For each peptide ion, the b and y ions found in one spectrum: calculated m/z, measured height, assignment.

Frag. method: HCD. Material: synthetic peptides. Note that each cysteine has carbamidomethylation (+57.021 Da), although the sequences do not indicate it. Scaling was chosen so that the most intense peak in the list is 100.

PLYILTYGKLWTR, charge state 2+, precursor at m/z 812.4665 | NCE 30
(175.1190 34) = y1; (211.1441 70) = b2
(276.1666 6) = y2; (374.2074 87) = b3
(462.2459 6) = y3; (487.2915 44) = b4
(569.3244 6) = y9^2; (575.3300 13) = y4
(600.3755 18) = b5; (701.4232 6) = b6
(703.4250 7) = y5; (707.3981 46) = y11^2
(760.4464 42) = y6; (763.9401 19) = y12^2
(923.5098 46) = y7; (1024.5575 100) = y8
(1137.6415 91) = y9; (1250.7256 48) = y10
(1413.7889 33) = y11

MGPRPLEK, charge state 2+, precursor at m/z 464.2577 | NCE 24
(147.1128 66) = y1; (189.0692 11) = b2
(270.1416 1) = b5^2; (276.1554 13) = y2
(286.1220 1) = b3; (326.6836 3) = b6^2
(370.2267 35) = y6^2; (389.2395 1) = y3
(391.2049 18) = b7^2; (398.7374 24) = y7^2
(442.2231 14) = b4; (486.2922 11) = y4
(539.2759 1) = b5; (642.3933 1) = y5
(652.3599 30) = b6; (739.4461 16) = y6
(781.4025 100) = b7; (796.4676 28) = y7

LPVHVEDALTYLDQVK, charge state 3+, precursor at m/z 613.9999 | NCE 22
(147.1128 9) = y1; (211.1441 2) = b2
(246.1812 4) = y2; (301.6790 3) = y5^2
(338.1949 1) = b6^2; (374.2398 5) = y3
(383.2107 31) = y6^2; (395.7083 3) = b7^2
(431.2269 26) = b8^2; (433.7346 50) = y7^2
(447.2714 1) = b4; (487.7689 24) = b9^2
(489.2667 44) = y4; (490.2766 17) = y8^2
(538.2928 41) = b10^2; (546.3398 2) = b5
(602.3508 89) = y5; (619.8244 9) = b11^2
(675.3824 3) = b6; (676.3665 6) = b12^2
(733.8799 3) = b13^2; (765.4141 93) = y6
(790.4094 5) = b7; (797.9092 4) = b14^2
(815.4278 1) = y14^2; (847.4434 4) = b15^2
(861.4465 83) = b8; (863.9542 7) = y15^2
(866.4618 100) = y7; (974.5306 50) = b9
(979.5459 6) = y8; (1075.5782 18) = b10
(1165.6100 1) = y10; (1238.6416 4) = b11

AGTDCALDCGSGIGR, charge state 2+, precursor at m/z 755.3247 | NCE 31
(129.0659 4) = b2; (175.1190 5) = y1
(230.1135 8) = b3; (232.1404 26) = y2
(345.1405 9) = b4; (345.2245 4) = y3
(402.2459 13) = y4; (489.2780 8) = y5
(505.1711 7) = b5; (546.2994 27) = y6
(576.2083 8) = b6; (583.2581 5) = y11^2
(640.7715 1) = y12^2; (689.2923 6) = b7
(706.3301 67) = y7; (804.3193 6) = b8
(821.3571 100) = y8; (934.4411 83) = y9
(964.3499 1) = b9; (1005.4782 60) = y10
(1165.5089 30) = y11; (1278.5089 1) = b13
(1280.5358 15) = y12; (1381.5835 1) = y13

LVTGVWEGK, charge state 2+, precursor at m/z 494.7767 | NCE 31
(147.1128 3) = y1; (204.1343 13) = y2
(213.1598 30) = b2; (309.6659 1) = y5^2
(314.2074 2) = b3; (333.1768 13) = y3
(371.2289 1) = b4; (388.7005 2) = y7^2
(519.2562 25) = y4; (618.3246 7) = y5
(675.3461 18) = y6; (776.3937 100) = y7
(875.4622 10) = y8

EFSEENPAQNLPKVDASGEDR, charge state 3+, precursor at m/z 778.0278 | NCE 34
(175.1190 22) = y1; (277.1183 12) = b2
(290.1459 15) = y2; (364.1503 3) = b3
(419.1885 2) = y3; (476.2100 6) = y4
(488.7383 2) = y9^2; (493.1929 2) = b4
(537.2647 12) = y10^2; (563.2420 8) = y5
(593.8068 3) = y11^2; (634.2791 39) = y6
(650.8282 4) = y12^2; (714.8575 6) = y13^2
(749.3060 27) = y7; (798.9025 52) = y15^2
(848.3745 20) = y8; (855.9239 14) = y16^2
(920.4452 6) = y17^2; (976.4694 10) = y9
(984.9665 2) = y18^2; (1028.4825 6) = y19^2
(1073.5222 100) = y10; (1186.6062 11) = y11
(1300.6492 14) = y12; (1428.7078 5) = y13
(1499.7449 3) = y14; (1596.7976 3) = y15

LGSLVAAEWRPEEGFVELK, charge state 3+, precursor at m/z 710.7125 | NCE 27
(147.1128 3) = y1; (171.1128 8) = b2
(258.1448 15) = b3; (260.1969 8) = y2
(371.2289 9) = b4; (389.2395 2) = y3
(470.2973 5) = b5; (488.3079 1) = y4
(541.3344 2) = b6; (542.3009 1) = b10^2
(602.3220 3) = y10^2; (612.3715 1) = b7
(692.3978 1) = y6; (695.3617 15) = y11^2
(741.4141 1) = b8; (759.8830 11) = y12^2
(795.4016 35) = y13^2; (821.4404 1) = y7
(821.9149 1) = b15^2; (830.9201 100) = y14^2
(871.4490 1) = b16^2; (880.4543 62) = y15^2
(927.4935 1) = b9; (936.9963 11) = y16^2
(980.5124 15) = y17^2; (1009.0231 25) = y18^2
(1047.5356 4) = y9; (1203.6368 1) = y10
(1389.7162 1) = y11

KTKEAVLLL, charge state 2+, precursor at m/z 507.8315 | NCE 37
(132.1019 40) = y1; (230.1499 12) = b2
(245.1860 52) = y2; (279.6659 1) = b5^2
(329.2001 6) = b6^2; (358.2449 9) = b3
(385.7422 10) = b7^2; (487.2875 7) = b4
(558.3246 27) = b5; (657.3930 58) = b6
(770.4771 100) = b7; (883.5612 12) = b8

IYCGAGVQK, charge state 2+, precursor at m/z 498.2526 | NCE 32
(147.1128 9) = y1; (275.1714 18) = y2
(277.1547 20) = b2; (360.1789 7) = y7^2
(374.2398 4) = y3; (431.2613 17) = y4
(437.1853 3) = b3; (441.7105 8) = y8^2
(502.2984 11) = y5; (559.3198 48) = y6
(719.3505 100) = y7; (882.4138 39) = y8

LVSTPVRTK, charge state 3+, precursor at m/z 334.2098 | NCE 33
(147.1128 2) = y1; (213.1598 4) = b2
(248.1605 2) = y2; (300.6950 53) = y5^2
(351.2189 3) = y6^2; (404.2616 12) = y3
(503.3300 30) = y4; (600.3828 100) = y5
(701.4304 8) = y6; (788.4625 15) = y7

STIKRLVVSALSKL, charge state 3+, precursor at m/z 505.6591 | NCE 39
(132.1019 76) = y1; (189.0870 59) = b2
(260.1969 100) = y2; (293.6872 16) = b5^2
(347.2289 55) = y3; (350.2292 9) = b6^2
(399.7634 16) = b7^2; (460.3130 16) = y4
(465.3051 9) = y9^2; (492.8137 17) = b9^2
(528.3322 25) = b10^2; (531.3501 12) = y5
(584.8743 5) = b11^2; (586.3671 22) = b5
(607.4032 24) = y11^2; (618.3821 24) = y6
(628.3903 6) = b12^2; (663.9452 7) = y12^2
(699.4512 19) = b6; (717.4505 15) = y7
(798.5196 30) = b7; (897.5880 17) = b8
(984.6201 12) = b9; (1055.6571 56) = b10
(1168.7412 11) = b11

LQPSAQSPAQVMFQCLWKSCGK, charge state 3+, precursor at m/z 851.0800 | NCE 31
(147.1128 15) = y1; (204.1343 8) = y2
(242.1499 65) = b2; (339.2027 6) = b3
(364.1649 8) = y3; (451.1969 33) = y4
(579.2919 25) = y5; (657.3101 7) = y10^2
(722.8303 8) = y11^2; (765.3712 33) = y6
(836.3939 8) = y13^2; (878.4553 10) = y7
(920.4388 54) = y15^2; (963.9548 43) = y16^2
(1027.9841 11) = y17^2; (1038.4860 15) = y8
(1063.5027 16) = y18^2; (1107.0187 17) = y19^2
(1155.5450 100) = y20^2; (1166.5446 13) = y9
(1313.6129 14) = y10; (1444.6534 18) = y11
(1543.7218 9) = y12; (1839.8702 12) = y15
(1926.9023 6) = y16

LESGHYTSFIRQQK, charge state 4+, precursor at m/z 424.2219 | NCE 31
(147.1128 33) = y1; (243.1339 17) = b2
(275.1714 4) = y2; (280.1692 3) = y4^2
(336.7112 3) = y5^2; (403.2299 3) = y3
(410.2454 9) = y6^2; (436.5667 60) = y10^3
(453.7614 19) = y7^2; (455.5739 34) = y11^3
(484.5845 100) = y12^3; (504.2853 41) = y8^2
(516.5916 5) = b13^3; (527.5987 27) = y13^3
(559.3311 14) = y4; (568.2745 3) = b10^2
(585.8170 68) = y9^2; (654.3464 15) = y10^2
(672.4152 11) = y5; (682.8571 14) = y11^2
(726.3731 7) = y12^2; (819.4835 7) = y6
(906.5156 9) = y7; (1007.5632 4) = y8
(1170.6266 3) = y9

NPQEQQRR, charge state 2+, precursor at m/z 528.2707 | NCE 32
(175.1190 66) = y1; (212.1030 9) = b2
(294.1722 13) = y4^2; (331.2201 2) = y2
(340.1616 13) = b3; (358.6935 6) = y5^2
(422.7228 24) = y6^2; (459.2786 3) = y3
(469.2041 14) = b4; (471.2492 100) = y7^2
(587.3372 23) = y4; (716.3798 13) = y5
(844.4384 7) = y6; (881.4224 32) = b7